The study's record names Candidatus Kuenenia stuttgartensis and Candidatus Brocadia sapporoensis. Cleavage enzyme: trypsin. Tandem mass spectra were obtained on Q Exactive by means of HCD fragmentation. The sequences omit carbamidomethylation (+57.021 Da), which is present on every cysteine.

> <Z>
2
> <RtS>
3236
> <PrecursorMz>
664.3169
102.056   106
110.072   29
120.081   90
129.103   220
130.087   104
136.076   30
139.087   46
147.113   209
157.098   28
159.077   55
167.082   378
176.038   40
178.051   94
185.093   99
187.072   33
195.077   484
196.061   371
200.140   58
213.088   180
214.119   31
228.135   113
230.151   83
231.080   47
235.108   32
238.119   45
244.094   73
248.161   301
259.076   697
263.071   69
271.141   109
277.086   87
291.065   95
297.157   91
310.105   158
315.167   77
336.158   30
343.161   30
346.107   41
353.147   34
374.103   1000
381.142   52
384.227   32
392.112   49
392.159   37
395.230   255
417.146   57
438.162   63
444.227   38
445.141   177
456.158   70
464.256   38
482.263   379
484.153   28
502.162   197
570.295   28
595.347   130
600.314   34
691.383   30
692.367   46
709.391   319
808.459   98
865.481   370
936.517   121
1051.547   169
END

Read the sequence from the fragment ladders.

The precursor appears at m/z 664.3169 with charge 2+; its neutral mass is 1326.619 Da.

y series, read from the C-terminus, beginning at water plus a proton (19.018):
y1 147.113: +128.095 = K
y2 248.161: +101.048 = T
y3 395.230: +147.069 = F
y4 482.263: +87.033 = S
y5 595.347: +113.084 = L/I
y6 709.391: +114.044 = N
y7 808.459: +99.068 = V
y8 865.481: +57.022 = G
y9 936.517: +71.036 = A
y10 1051.547: +115.030 = D
From the final y ion to the full peptide (MH+): 276.08 = a gap that may be E + M(+15.99) (this step gives no order)

b series | from N-terminus | start H+ (1.007):
b2 277.086: +276.079 = a gap that may be E + M(+15.99) (this step gives no order)
b3 392.112: +115.026 = D

Together the steps give <gap 276.079>DAGVNLSFTK, with each open stretch written as its mass. Each L may be isoleucine.

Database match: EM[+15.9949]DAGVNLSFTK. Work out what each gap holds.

Gap 276.079 -> EM[+15.9949] (276.078)
The whole peptide comes to 1326.613 Da, against 1326.619 measured.

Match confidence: 99%
Fragment matches:
374.103 b3-H2O
259.076 b2-H2O
482.263 y4
865.481 y8
709.391 y6
248.161 y2
395.230 y3
129.103 y1-H2O
147.113 y1
502.162 b5-H2O
213.088 b2-CH4SO
445.141 b4-H2O
1051.547 y10
595.347 y5
936.517 y9
228.135 internal NL
271.141 internal GVN
102.056 a1
130.087 y1-NH3
808.459 y7
297.157 internal NLS-H2O
120.081 immonium F
277.086 b2
230.151 y2-H2O
315.167 internal NLS
244.094 internal DAG
263.071 internal M[+15.9949]D
200.140 internal NL-CO
159.077 internal DA-CO
392.112 b3
692.367 y6-NH3
464.256 y4-H2O
187.072 internal DA
235.108 internal SF
384.227 internal GVNL
214.119 internal VN
336.158 internal SFT
343.161 internal DAGV
691.383 y6-H2O
157.098 internal GV